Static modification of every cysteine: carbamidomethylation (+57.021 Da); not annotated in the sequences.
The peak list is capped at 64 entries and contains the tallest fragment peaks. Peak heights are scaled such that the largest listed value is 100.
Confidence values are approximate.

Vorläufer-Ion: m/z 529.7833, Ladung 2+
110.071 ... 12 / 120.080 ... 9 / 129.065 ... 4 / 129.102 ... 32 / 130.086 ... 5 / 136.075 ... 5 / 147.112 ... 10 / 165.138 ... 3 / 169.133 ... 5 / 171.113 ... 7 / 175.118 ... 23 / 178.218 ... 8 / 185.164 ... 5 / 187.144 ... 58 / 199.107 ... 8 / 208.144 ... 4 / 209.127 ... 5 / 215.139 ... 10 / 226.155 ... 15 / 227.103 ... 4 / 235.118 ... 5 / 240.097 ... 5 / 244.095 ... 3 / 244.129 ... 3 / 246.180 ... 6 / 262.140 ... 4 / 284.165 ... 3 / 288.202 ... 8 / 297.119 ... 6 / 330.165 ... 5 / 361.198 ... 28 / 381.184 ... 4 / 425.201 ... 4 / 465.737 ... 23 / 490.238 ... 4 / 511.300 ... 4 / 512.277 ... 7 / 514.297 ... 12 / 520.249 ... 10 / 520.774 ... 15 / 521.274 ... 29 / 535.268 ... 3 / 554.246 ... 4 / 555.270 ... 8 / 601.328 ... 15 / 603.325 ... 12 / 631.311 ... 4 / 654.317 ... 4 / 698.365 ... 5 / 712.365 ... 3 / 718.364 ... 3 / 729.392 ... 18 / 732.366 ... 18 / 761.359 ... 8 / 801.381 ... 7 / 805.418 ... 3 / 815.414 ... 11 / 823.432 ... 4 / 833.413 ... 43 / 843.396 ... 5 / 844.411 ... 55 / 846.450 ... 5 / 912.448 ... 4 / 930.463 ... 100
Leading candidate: KPTEIEWR
ID confidence: high, 99%
Formula: C48H75N13O14
Error: -3.4 ppm
Stretches of unproven order: none
Interpreted peaks: 930.46 y7 | 833.41 y6 | 521.27 precursor-NH3^2 | 361.20 y2 | 465.74 y7^2 | 175.12 y1 | 732.37 y5 | 226.16 b2 | 520.77 precursor-H2O^2 | 603.33 y4 | 199.11 int PT | 171.11 int PT-CO | 209.13 b2-NH3 | 698.37 b6 | 490.24 y3 | 912.45 y7-H2O | 208.14 b2-H2O

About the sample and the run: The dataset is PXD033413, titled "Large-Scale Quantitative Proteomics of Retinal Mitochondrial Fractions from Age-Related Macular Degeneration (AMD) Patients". The sample was taken from Homo sapiens. Recorded for this sample: material: retinal pigment epithelium, organelle-enriched fraction; clinical group: early AMD (Minnesota Grading System stage 2). The proteins were cleaved with trypsin. Acquired on Orbitrap Fusion Lumos.